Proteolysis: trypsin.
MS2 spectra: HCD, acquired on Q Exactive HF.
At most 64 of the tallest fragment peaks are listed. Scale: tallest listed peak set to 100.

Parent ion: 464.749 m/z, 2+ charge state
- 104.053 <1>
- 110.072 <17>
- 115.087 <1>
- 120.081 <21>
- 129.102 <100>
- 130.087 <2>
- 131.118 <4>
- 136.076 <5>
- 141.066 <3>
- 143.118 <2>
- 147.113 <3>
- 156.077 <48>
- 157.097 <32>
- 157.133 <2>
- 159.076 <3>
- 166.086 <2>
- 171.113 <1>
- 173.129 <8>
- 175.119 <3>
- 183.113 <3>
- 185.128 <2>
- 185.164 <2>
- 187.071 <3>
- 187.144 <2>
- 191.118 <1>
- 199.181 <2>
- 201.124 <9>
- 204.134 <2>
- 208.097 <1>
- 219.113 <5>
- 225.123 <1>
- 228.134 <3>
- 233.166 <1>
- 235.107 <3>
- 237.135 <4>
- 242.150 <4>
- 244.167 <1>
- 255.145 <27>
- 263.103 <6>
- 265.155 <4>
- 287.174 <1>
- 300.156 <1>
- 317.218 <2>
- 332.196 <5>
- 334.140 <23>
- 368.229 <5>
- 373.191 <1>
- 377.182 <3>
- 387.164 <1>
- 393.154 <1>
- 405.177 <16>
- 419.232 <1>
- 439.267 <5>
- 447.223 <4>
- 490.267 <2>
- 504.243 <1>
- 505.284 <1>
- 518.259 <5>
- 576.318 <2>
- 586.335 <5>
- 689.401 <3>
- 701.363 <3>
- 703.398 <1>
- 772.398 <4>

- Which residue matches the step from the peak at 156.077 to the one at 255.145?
  A residue mass of 99.068, that of valine (V), matches the observed gap of 99.068.

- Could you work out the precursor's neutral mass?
  M = (m/z − 1.00728) × 2 = 927.483 Da.

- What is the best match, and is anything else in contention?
  GVADFAIVH - confident, 99%

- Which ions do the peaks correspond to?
  * 110.072 = Imm-H
* 120.081 = Imm-F
* 129.102 = a2
* 143.118 = internal VA-CO
* 156.077 = y1
* 157.097 = b2
* 157.133 = internal AI-CO
* 159.076 = internal AD-CO
* 171.113 = internal VA
* 185.128 = internal AI
* 187.071 = internal AD
* 191.118 = internal FA-CO
* 219.113 = internal FA
* 228.134 = b3
* 235.107 = internal DF-CO
* 237.135 = y2-H2O
* 255.145 = y2
* 263.103 = internal DF
* 332.196 = internal FAI
* 334.140 = internal ADF
* 368.229 = y3
* 405.177 = internal ADFA
* 439.267 = y4
* 447.223 = internal DFAI
* 586.335 = y5
* 701.363 = y6
* 772.398 = y7

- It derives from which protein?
  Myosin heavy chain, non-muscle (zip, Q99323), residues 659 to 667; the same sequence is also encoded elsewhere (other genes: 2).

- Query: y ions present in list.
  y1, y2, y3, y4, y5, y6 and y7.

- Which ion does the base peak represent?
  You are looking at a2 at m/z 129.102, which corresponds to the first 2 residues (GV), charge 1+, minus CO.

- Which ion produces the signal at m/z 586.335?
  It is y5 at m/z 586.335: the last 5 residues (FAIVH), charge 1+.